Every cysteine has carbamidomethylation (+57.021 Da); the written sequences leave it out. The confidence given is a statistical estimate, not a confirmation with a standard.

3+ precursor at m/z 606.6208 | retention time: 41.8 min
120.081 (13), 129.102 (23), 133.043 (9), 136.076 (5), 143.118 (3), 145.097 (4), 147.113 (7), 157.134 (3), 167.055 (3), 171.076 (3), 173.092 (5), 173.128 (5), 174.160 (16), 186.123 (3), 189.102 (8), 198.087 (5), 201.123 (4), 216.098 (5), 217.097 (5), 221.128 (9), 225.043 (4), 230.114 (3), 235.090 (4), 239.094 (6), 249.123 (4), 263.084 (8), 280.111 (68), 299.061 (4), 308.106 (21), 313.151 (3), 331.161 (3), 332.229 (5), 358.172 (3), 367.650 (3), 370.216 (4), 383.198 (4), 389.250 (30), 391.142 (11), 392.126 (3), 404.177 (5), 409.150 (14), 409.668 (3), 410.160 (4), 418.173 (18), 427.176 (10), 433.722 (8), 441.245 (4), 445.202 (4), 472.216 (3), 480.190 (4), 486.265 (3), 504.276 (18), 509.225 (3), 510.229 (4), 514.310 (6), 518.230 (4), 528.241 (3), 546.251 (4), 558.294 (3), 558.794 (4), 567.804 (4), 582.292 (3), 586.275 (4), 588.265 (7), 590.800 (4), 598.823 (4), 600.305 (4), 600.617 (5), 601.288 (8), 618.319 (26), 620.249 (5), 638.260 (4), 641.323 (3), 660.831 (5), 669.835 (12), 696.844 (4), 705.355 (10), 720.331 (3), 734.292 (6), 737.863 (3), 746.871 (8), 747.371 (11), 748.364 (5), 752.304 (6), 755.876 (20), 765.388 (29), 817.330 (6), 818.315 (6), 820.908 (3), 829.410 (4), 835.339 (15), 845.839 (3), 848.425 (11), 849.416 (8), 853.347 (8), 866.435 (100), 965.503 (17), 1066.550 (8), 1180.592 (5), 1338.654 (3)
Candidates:
1) CFTAGTNTVTFNDGGKK: 0.99
Chemical formula: C77H120N22O27S; Backbone bonds with an ion: 15 of 16; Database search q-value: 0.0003; Species: Candida albicans; Observed mass: 1816.841 Da; Stretches of unproven order: G15-K16
Peak labels:
147.11 y1
332.23 y3
389.25 y4
504.28 y5
618.32 y6
765.39 y7
383.20 y7²⁺
866.44 y8
433.72 y8²⁺
965.50 y9
1066.55 y10
1180.59 y11
590.80 y11²⁺
641.32 y12²⁺
1338.65 y13
669.84 y13²⁺
705.36 y14²⁺
755.88 y15²⁺
829.41 y16²⁺
308.11 b2
409.15 b3
480.19 b4
638.26 b6
752.30 b7
853.35 b8
129.10 y1-H2O
486.27 y5-H2O
600.31 y6-H2O
601.29 y6-NH3
747.37 y7-H2O
748.36 y7-NH3
848.43 y8-H2O
849.42 y8-NH3
582.29 y11-NH3²⁺
660.83 y13-H2O²⁺
696.84 y14-NH3²⁺
746.87 y15-H2O²⁺
391.14 b3-H2O
620.25 b6-H2O
734.29 b7-H2O
835.34 b8-H2O
133.04 a1
280.11 a2
600.62 precursor-H2O³⁺
145.10 int(TA-CO)
173.09 int(TA)
173.13 int(TV-CO)
186.12 int(GK)
198.09 int(TN-H2O)
201.12 int(TV)
216.10 int(TN)
221.13 int(FT-CO)
230.11 int(TAG)
249.12 int(FT)
331.16 int(TAGT)
358.17 int(DGGK)
120.08 immonium F

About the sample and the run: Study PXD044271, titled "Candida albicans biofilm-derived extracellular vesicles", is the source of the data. Sampled organism(s): Candida albicans. Proteomic identification of proteins carried by extracellular vesicles isolated from 48-h biofilms of Candida albicans, used to study the vesicles' roles in caspofungin tolerance, biofilm detachment and proteolytic activity. The deposited run covers vesicles from strain SC5314. Recorded for this sample: strain: SC5314; material: biofilm-derived extracellular vesicles; medium: RPMI 1640 with HEPES; time: 48 h biofilm growth. Protease: trypsin. Spectrometer: Q Exactive HF.